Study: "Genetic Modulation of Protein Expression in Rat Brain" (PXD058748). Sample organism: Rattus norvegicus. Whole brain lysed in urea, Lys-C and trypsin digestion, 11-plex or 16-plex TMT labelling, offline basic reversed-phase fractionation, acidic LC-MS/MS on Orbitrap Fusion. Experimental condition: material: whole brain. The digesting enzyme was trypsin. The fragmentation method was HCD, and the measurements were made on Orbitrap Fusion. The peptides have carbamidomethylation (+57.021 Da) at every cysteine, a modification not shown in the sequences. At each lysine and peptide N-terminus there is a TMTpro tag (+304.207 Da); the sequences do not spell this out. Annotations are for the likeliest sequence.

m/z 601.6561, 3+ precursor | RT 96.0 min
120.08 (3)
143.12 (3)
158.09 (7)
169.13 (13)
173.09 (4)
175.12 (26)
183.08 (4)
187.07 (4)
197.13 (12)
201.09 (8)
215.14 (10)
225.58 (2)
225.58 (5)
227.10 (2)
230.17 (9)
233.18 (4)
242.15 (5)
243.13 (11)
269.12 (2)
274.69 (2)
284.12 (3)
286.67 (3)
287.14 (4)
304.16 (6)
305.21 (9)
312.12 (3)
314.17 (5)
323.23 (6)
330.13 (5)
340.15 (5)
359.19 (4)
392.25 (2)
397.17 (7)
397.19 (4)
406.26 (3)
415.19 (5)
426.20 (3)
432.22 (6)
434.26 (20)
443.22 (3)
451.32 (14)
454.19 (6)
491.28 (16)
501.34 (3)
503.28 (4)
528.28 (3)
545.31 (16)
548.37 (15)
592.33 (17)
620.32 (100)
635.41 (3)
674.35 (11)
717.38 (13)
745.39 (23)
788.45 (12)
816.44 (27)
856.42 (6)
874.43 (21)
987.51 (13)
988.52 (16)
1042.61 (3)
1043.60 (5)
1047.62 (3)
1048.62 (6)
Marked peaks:
175.12,y1 +R
304.16,y2 +E
432.22,y3 +Q
545.31,y4 +L
674.35,y5 +E
745.39,y6 +A
874.43,y7 +E
987.51,y8 +I
434.26,b1 +E
491.28,b2 +G
620.32,b3 +E
717.38,b4 +P
816.44,b5 +V
158.09,y1-17
287.14,y2-17
415.19,y3-17
528.28,y4-17
856.42,y7-18
406.26,a1
788.45,a5
169.13,internal-PV-28
173.09,internal-EA-28
183.08,internal-EA-18
187.07,internal-GE
197.13,internal-PV
201.09,internal-EA
215.14,internal-IE-28
227.10,internal-EP
242.15,internal-LQ
243.13,internal-IE
284.12,internal-GEP
312.12,internal-EAE-18
314.17,internal-IEA
330.13,internal-EAE
443.22,internal-IEAE
305.21,cleaved tag
988.52,y8 iso1
Best hit: EGEPVIEAELQER (high, 99%)
Chemical formula: C71[13C]7H128N18[15N]2O28
Theoretical neutral mass: 1801.9382 Da
Intensity explained: 76%
Backbone bonds with an ion: 12 of 12
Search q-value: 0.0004
Protein: FYVE, RhoGEF and PH domain-containing protein 4 (Fgd4, O88387)
Position in protein: 169-181
Protein's organism: Rattus norvegicus
Measured neutral mass: 1801.946 Da